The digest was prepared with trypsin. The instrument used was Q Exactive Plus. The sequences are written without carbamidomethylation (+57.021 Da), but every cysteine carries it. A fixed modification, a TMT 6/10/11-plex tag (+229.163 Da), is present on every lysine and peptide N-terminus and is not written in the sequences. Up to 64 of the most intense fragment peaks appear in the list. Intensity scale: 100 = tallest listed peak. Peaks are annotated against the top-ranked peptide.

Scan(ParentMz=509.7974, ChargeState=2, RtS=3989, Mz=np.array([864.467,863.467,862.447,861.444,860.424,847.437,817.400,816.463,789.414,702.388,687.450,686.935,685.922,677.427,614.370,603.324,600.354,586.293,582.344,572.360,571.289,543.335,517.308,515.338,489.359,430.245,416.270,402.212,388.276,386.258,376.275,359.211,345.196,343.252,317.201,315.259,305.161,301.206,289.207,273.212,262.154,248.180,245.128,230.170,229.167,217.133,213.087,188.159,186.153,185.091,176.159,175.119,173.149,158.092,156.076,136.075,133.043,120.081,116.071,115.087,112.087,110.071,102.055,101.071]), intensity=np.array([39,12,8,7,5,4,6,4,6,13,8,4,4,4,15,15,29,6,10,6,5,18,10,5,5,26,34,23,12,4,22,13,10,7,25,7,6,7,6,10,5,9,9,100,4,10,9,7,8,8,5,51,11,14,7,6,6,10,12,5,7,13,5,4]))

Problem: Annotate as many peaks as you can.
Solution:
175.12 → y1 +R
603.32 → y5
702.39 → y6 +V
317.20 → b1 +S
416.27 → b2 +V
600.35 → b4 +PS
158.09 → y1-NH3
305.16 → y2-NH3
402.21 → y3-NH3
245.13 → y4-NH3++
586.29 → y5-NH3
582.34 → b4-H2O
289.21 → a1
388.28 → a2
572.36 → a4
112.09 → R-NH3 immonium
120.08 → F immonium
230.17 → cleaved tag

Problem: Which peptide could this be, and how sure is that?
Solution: SVPSPFR (fairly confident, 95%)

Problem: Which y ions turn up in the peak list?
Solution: y1, y5 and y6.

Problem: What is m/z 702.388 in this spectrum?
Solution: You are looking at y6 at m/z 702.388, which corresponds to the last 6 residues (VPSPFR), charge 1+.

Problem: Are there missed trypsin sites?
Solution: No missed sites.

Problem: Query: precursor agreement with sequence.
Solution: Theory gives m/z 509.7978; the error is then -0.8 ppm.